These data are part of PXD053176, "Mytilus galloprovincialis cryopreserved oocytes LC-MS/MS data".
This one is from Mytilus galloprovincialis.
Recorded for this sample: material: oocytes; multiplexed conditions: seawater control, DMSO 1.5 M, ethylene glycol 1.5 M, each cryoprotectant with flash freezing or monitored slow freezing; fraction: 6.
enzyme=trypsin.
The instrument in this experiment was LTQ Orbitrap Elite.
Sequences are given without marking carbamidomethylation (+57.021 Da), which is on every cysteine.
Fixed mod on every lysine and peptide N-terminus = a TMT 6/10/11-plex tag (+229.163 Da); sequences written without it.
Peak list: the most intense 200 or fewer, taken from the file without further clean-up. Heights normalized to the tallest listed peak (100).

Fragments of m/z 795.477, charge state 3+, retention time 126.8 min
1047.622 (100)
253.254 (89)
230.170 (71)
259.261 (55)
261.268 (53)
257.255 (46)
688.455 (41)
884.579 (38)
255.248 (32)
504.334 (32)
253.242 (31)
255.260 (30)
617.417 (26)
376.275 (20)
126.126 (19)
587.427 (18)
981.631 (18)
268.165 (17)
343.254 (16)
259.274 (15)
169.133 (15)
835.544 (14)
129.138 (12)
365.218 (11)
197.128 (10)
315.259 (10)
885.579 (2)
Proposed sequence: KTFPDLENPPVAIQK
Probability correct: 99%
PTMs: only the fixed ones | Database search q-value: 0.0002 | From protein: arginine--tRNA ligase (MGAL_10B089618, A0A8B6FFP7) | Location: 93-107 | Precursor neutral mass: 2383.409 Da | Residues whose order the peaks leave open: T2-F3, P4-D5, L6-N8, P10-V11
What each peak is: y1 +K = 376.275, y2 +Q = 504.334, y3 +I = 617.417, y4 +A = 688.455, y6 +PV = 884.579, y7 +P = 981.631, b1 +K = 587.427, b3 +TF = 835.544, b5 +PD = 1047.622, internal-PVA = 268.165, internal-PPVA = 365.218, whole tag = 230.170, reporter ion = 126.126, reporter ion = 129.138, y6 iso1 = 885.579